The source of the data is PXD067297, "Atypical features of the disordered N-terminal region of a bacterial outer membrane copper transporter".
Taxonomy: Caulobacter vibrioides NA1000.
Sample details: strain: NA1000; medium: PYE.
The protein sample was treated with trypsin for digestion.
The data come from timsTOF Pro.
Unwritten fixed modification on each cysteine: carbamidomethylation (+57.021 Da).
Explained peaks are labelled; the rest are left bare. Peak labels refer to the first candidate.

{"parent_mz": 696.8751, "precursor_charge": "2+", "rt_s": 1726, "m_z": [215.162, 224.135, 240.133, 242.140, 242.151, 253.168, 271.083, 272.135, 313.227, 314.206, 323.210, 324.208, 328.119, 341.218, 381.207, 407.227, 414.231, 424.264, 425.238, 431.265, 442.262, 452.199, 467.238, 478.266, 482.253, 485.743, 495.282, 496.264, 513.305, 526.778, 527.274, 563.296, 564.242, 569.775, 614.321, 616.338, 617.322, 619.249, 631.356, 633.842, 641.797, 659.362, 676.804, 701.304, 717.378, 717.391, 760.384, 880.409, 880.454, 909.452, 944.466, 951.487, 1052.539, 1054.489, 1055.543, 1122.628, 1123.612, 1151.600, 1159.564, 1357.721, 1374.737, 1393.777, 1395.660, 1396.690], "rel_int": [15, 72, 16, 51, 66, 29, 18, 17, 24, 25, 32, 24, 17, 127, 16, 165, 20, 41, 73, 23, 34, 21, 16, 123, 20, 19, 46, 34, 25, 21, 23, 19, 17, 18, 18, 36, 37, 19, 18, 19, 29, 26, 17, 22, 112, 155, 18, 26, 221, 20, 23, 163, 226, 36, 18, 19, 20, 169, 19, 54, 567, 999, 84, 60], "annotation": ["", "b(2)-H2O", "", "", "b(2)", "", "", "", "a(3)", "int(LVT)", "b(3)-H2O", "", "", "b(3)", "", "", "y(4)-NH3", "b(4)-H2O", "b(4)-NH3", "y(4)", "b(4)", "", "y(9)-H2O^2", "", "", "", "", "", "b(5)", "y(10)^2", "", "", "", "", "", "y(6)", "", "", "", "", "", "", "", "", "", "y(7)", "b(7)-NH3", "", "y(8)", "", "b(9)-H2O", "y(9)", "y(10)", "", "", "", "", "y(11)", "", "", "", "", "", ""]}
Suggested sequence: QLVTAYTNANLGK
Confidence: 99%
Alternative assignments: nothing close
Modifications: none
Molecular formula: C61H101N17O20
Calculated mass: 1391.7409 Da
Precursor mass error: -3.8 ppm
Explained intensity: 35%
Bond coverage: 7 of 12
Taxon: Caulobacter vibrioides
Observed mass: 1391.736 Da
Residues whose order the peaks leave open: Q1-L2, N8-A9, N10-K13